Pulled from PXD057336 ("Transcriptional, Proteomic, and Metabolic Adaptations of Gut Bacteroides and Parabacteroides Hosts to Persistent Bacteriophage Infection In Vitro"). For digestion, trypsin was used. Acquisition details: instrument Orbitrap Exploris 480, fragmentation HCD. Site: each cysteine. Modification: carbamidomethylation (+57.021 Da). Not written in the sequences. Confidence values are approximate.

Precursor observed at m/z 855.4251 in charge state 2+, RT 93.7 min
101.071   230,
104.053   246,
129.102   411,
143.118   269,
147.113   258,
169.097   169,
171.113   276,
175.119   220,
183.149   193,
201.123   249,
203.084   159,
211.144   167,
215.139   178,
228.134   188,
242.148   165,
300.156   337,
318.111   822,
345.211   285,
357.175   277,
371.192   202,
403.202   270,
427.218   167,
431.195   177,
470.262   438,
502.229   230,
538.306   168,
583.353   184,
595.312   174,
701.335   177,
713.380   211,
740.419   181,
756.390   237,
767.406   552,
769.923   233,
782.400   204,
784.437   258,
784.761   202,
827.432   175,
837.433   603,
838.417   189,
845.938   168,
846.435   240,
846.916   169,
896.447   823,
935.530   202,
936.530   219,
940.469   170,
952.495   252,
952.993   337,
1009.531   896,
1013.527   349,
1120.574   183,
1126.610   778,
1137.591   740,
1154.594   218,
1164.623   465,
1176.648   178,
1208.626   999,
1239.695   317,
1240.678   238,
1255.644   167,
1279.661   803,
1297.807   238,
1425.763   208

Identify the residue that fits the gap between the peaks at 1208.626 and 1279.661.
The observed gap, 71.035, agrees with the residue mass of alanine (A), 71.037.

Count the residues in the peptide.
A total of 16 residues.

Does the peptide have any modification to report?
Nope.

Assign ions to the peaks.
175.119 is y1 | 767.406 is y7 | 896.447 is y8 | 1009.531 is y9 | 1137.591 is y10 | 1208.626 is y11 | 1279.661 is y12 | 203.084 is b2 | 318.111 is b3 | 431.195 is b4 | 502.229 is b5 | 701.335 is b7 | 1120.574 is y10-NH3 | 403.202 is a4 | 846.916 is prec-NH3^2 | 300.156 is int. ADI | 371.192 is int. QLE | 101.071 is imm Q | 104.053 is imm M

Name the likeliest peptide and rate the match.
MADIAAQLEGTAYVTR, 99%

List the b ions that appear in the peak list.
b2, b3, b4, b5 and b7.

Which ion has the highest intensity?
m/z 1208.626 is due to y11, that is, the last 11 residues (AQLEGTAYVTR), charge 1+.

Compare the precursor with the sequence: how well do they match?
Calculation gives m/z 855.4300, hence an error of -5.7 ppm.

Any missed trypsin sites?
Missed sites: 0.